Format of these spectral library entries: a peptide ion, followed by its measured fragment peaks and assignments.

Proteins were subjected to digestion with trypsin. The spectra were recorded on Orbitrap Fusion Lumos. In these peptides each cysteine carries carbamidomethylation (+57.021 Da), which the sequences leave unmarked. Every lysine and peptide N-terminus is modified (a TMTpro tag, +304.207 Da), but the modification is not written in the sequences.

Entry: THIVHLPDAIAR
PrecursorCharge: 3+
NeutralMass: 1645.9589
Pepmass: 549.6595
|m/e|rel_int|Annotation|
|---|---|---|
|1324.731|2||
|1104.651|3|y10|
|1085.653|1||
|991.567|13|y9|
|986.593|3||
|937.582|1||
|892.498|25|y8|
|887.527|7||
|875.473|2|y8-NH3|
|873.573|22||
|845.580|1||
|774.443|20||
|760.489|42||
|756.457|7||
|755.472|44|b4|
|746.450|5||
|743.441|8||
|661.420|51||
|656.404|30|b3|
|642.356|100|y6|
|637.384|33||
|628.409|10|a3|
|625.331|6|y6-NH3|
|619.374|4||
|562.352|30||
|545.304|4|y5|
|543.320|61|b2|
|525.310|5|b2-H2O|
|515.326|7|a2|
|508.341|31||
|489.312|3||
|463.283|8||
|451.319|6||
|446.771|15|b5(2+)|
|432.772|17||
|430.277|33|y4|
|406.262|14|b1|
|397.209|6|LPDA internal|
|387.725|16||
|378.240|8|b4(2+)|
|369.211|3||
|350.219|6|HIV internal|
|331.215|5||
|328.706|18|b3(2+)|
|321.682|3|y6(2+)|
|314.709|5||
|305.214|5|intact tag|
|284.123|9|PDA internal|
|272.164|21|b2(2+)|
|267.108|5||
|258.166|8||
|251.150|12|HI internal|
|239.095|8||
|237.135|6|VH internal|
|226.822|10||
|223.155|9|HI-CO internal|
|209.140|5|VH-CO internal|
|110.071|58|imm. H|
//
Match confidence: 99%

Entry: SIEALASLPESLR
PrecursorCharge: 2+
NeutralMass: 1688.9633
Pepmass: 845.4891
|m/e|rel_int|Annotation|
|---|---|---|
|1558.824|7||
|1533.840|18||
|1529.831|100||
|1528.831|46||
|1512.813|10||
|1511.819|9||
|1460.820|2||
|1457.796|7||
|1385.758|6||
|1298.728|13|y12|
|1190.130|2||
|1187.107|4||
|1185.641|13|y11|
|1089.644|4|b8|
|1071.632|9|b8-H2O|
|1061.653|2|a8|
|1056.603|20|y10|
|985.564|8|y9|
|976.563|12|b7|
|958.554|10|b7-H2O|
|911.496|2||
|889.529|9|b6|
|872.482|8|y8|
|836.489|7|precursor-H2O(2+)|
|824.475|2||
|822.440|2||
|818.491|10|b5|
|801.446|6|y7|
|774.465|5||
|746.495|4||
|744.493|2||
|714.413|5|y6|
|705.408|13|b4|
|697.384|2|y6-NH3|
|677.415|2|a4|
|646.414|2||
|636.403|2||
|634.373|13|b3|
|606.375|2|a3|
|601.328|11|y5|
|593.330|2|y11(2+)|
|584.302|10|y5-NH3|
|552.366|3||
|541.298|2||
|505.329|6|b2|
|479.777|2||
|477.335|3|a2|
|451.320|9||
|445.269|3||
|418.298|4||
|409.750|4||
|409.207|2||
|392.246|13|b1|
|390.304|2||
|375.234|10|y3|
|358.207|2|y3-NH3|
|305.214|6|intact tag|
|288.202|2|y2|
|233.180|4||
|232.176|3||
|227.102|2|PE internal|
|226.824|38||
|213.087|2||
|175.118|11|y1|
//
Match confidence: 99%

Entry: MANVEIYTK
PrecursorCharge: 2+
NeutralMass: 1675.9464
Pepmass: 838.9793
|m/e|rel_int|Annotation|
|---|---|---|
|1521.828|87||
|1520.839|22||
|1518.819|100||
|1517.818|86||
|1516.820|30||
|1504.800|7||
|1501.784|11||
|1500.816|17||
|1499.803|9||
|1446.774|8||
|1445.769|6||
|1373.744|11||
|1287.635|5||
|1242.705|21||
|1241.698|7|y8|
|1227.630|14||
|1226.634|6|b8|
|1183.617|5||
|1171.664|13||
|1170.664|5|y7|
|1156.120|6||
|1154.641|5||
|1126.595|29||
|1125.583|16|b7|
|1108.532|4||
|1098.595|7||
|1057.626|8||
|1056.623|6|y6|
|963.530|58||
|962.530|47|b6|
|958.559|28|y5 iso1|
|957.556|23|y5|
|940.545|4||
|934.532|5|a6|
|849.444|86|b5|
|830.966|23|precursor-NH3(2+) iso1|
|830.470|15|precursor-NH3(2+)|
|828.510|26|y4|
|821.451|8|a5|
|745.359|6||
|720.402|42|b4|
|715.430|69|y3|
|693.317|5||
|692.405|14|a4|
|659.293|4||
|641.403|9||
|621.334|58|b3|
|617.393|5||
|593.335|11|a3|
|552.366|52|y2|
|540.355|5||
|507.290|31|b2|
|479.295|5|a2|
|451.319|59|y1|
|450.317|5||
|436.254|65|b1|
|421.208|4||
|418.299|9||
|408.260|22|a1|
|388.286|10||
|305.214|37|intact tag|
|232.177|26||
|230.169|14||
|226.822|63||
//
Match confidence: 99%

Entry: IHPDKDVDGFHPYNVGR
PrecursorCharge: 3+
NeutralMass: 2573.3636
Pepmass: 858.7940
|m/e|rel_int|Annotation|
|---|---|---|
|2255.127|5||
|2066.804|4||
|2020.010|6|y15|
|1996.948|7||
|1859.882|7||
|1648.813|8||
|1647.804|4||
|1556.787|5||
|1542.778|6||
|1539.740|9||
|1538.743|5||
|1375.629|6|y12|
|1369.719|6||
|1368.722|6||
|1367.719|4||
|1260.908|5||
|1260.611|19|y11|
|1210.129|12||
|1207.620|69||
|1207.119|23||
|1199.109|17||
|1198.610|11||
|1171.595|7||
|1168.583|7||
|1161.544|10|y10|
|1156.177|5||
|1079.047|15|y16(2+)|
|1070.538|6|y16-NH3(2+)|
|1046.515|61|y9|
|1010.510|30|y15(2+)|
|1002.007|6|y15-NH3(2+)|
|974.512|6|PDKDVD internal|
|936.009|13|b11(2+) iso1|
|935.515|7|b11(2+)|
|904.475|14|y13(2+)|
|853.464|17||
|850.442|100||
|849.950|13||
|842.426|15|y7|
|837.944|11||
|793.445|4|b9(2+)|
|767.433|16|b4|
|765.436|14|b8(2+) iso1|
|764.935|14|b8(2+)|
|749.064|7||
|745.265|5||
|720.025|5||
|705.366|50|y6|
|663.353|5||
|657.885|18|b6(2+)|
|584.800|6||
|555.356|33|b2|
|532.291|4||
|527.361|8|a2|
|445.250|8|y4|
|418.298|48|b1|
|390.303|13|a1|
|375.165|4|PYN internal|
|305.214|11|intact tag|
|235.118|5|HP internal|
|233.180|8||
|226.830|44||
|226.813|39||
|175.119|12|y1|
//
Match confidence: 99%

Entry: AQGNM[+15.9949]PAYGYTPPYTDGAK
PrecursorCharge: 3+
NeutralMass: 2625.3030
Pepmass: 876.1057
|m/e|rel_int|Annotation|
|---|---|---|
|2183.625|5||
|1864.454|4||
|1474.702|7|b11|
|1363.866|4||
|1210.588|5|b9|
|1201.619|7||
|1155.989|4||
|1154.611|6||
|1152.623|38|y8|
|1134.617|5|y8-H2O|
|1090.569|4||
|1055.563|21|y7|
|996.497|12||
|993.488|5||
|992.483|5||
|990.500|13|b7|
|958.517|11|y6|
|926.501|7|b7-CH4SO|
|854.787|4||
|822.408|49|b5|
|805.489|31||
|795.451|21|y5|
|787.480|11||
|777.499|4||
|758.410|14|b5-CH4SO|
|745.441|10||
|745.346|4||
|744.492|4||
|694.407|13|y4|
|692.408|17||
|675.373|25|b4|
|674.390|6||
|579.377|24|y3|
|576.814|100|y8(2+)|
|574.250|6|PPYTD internal|
|561.329|6|b3|
|528.286|8|y7(2+)|
|524.248|5||
|522.356|5|y2|
|504.310|13|b2|
|495.753|10||
|481.758|5||
|480.254|4||
|460.233|5||
|451.321|20|y1|
|411.708|72||
|406.262|7||
|404.283|6||
|403.196|5||
|379.709|4||
|376.252|10|b1|
|338.191|6||
|332.159|4|PAY internal|
|322.139|3|GYT internal|
|304.169|3||
|288.859|3||
|265.118|4|YT internal|
|261.123|3|PY internal|
|246.928|3||
|233.128|6|PY-CO internal|
|232.176|3||
|226.831|11||
|226.815|27||
|136.076|11|imm. Y|
//
Match confidence: 99%

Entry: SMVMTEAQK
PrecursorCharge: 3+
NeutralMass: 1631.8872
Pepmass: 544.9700
|m/e|rel_int|Annotation|
|---|---|---|
|1054.525|2|b7|
|983.485|7|b6|
|965.472|3|b6-H2O|
|955.487|1|a6|
|928.578|3||
|927.573|2||
|880.500|3|y5|
|854.441|10|b5|
|836.431|20|b5-H2O|
|826.447|1|a5|
|810.419|3||
|805.408|1||
|779.458|6|y4|
|762.437|1|y4-NH3|
|761.447|4|y4-H2O|
|753.395|42|b4|
|752.393|2||
|744.426|1||
|725.403|3|a4|
|705.390|2||
|672.881|1||
|650.415|26|y3|
|633.390|5|y3-NH3|
|632.394|2||
|622.354|100|b3|
|621.353|5||
|615.380|3||
|594.359|13|a3|
|579.378|31|y2|
|562.351|21|y2-NH3|
|561.367|4|y2-H2O|
|523.286|58|b2|
|522.282|3||
|505.275|5|b2-H2O|
|495.293|6|a2|
|483.241|5||
|469.244|4||
|451.319|65|y1|
|450.317|3||
|442.754|2||
|427.724|4||
|418.720|12||
|392.246|13|b1|
|388.287|5||
|385.731|1||
|380.720|1||
|377.201|2||
|344.127|2||
|316.132|1||
|314.153|4||
|311.680|3||
|305.214|6|intact tag|
|290.193|3|y2(2+)|
|281.679|7|y2-NH3(2+)|
|281.187|8||
|233.180|4||
|231.097|9|TE internal|
|226.826|9||
|226.163|3|y1(2+)|
|215.084|9||
|203.102|4|TE-CO internal|
|200.103|3|AQ internal|
|183.076|4||
|155.081|2||
//
Match confidence: 99%